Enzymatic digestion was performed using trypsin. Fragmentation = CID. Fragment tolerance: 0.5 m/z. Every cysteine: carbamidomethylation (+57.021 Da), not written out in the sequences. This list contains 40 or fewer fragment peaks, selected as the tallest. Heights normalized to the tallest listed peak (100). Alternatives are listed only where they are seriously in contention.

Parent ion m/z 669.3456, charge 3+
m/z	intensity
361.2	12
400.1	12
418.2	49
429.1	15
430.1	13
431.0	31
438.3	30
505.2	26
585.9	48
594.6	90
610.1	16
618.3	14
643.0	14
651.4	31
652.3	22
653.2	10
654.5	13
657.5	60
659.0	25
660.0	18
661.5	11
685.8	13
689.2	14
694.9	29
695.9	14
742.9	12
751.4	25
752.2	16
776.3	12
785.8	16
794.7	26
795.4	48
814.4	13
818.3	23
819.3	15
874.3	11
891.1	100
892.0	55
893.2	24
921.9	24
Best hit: HGSDMFLLSTVEALSGTIK - very likely, 90%
Precursor mass error: -2.0 ppm
Cleavages seen: 8 of 18
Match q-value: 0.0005
Residues whose order the peaks leave open: H1-L7, L8-V11, I18-K19
Ions assigned: 361.2: y3, 418.2: y4, 505.2: y5, 618.3: y6, 689.2: y7, 818.3: y8, 610.1: y12^2, 594.6: b11^2, 694.9: b13^2, 751.4: b14^2, 795.4: b15^2, 874.3: b17^2, 400.1: y4-H2O, 585.9: b11-H2O^2, 685.8: b13-H2O^2, 785.8: b15-H2O^2, 814.4: b16-H2O^2, 819.3: y8 isotope